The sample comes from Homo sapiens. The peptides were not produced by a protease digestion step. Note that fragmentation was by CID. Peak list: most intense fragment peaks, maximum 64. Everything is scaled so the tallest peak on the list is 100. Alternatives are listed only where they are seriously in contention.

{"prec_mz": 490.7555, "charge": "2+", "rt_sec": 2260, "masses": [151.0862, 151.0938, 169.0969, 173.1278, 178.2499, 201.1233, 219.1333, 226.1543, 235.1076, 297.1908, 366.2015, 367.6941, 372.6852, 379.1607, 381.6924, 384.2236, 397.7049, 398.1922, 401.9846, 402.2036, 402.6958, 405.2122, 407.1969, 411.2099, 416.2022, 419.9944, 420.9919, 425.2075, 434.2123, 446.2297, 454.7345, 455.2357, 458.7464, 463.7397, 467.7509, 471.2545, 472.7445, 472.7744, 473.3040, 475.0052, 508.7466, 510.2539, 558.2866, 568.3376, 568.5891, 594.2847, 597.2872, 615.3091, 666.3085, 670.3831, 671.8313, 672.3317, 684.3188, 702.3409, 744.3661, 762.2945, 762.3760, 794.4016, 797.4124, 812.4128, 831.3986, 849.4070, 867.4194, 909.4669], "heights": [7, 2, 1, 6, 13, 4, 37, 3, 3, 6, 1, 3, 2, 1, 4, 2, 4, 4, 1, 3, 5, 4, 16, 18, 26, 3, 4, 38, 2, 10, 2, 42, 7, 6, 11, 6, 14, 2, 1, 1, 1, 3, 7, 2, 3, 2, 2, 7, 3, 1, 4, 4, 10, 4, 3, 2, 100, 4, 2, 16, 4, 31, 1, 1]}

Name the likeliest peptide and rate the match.
APDAAPAPASI (high)

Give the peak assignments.
151.0862 b2-H2O, 169.0969 b2, 201.1233 y2-H2O, 219.1333 y2, 594.2847 b7, 744.3661 b9-H2O, 762.3760 b9, 794.4016 y9-H2O, 812.4128 y9, 831.3986 b10-H2O, 849.4070 b10, 909.4669 y10

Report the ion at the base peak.
At m/z 762.3760: b9, corresponding to the first 9 residues (APDAAPAPA), charge 1+.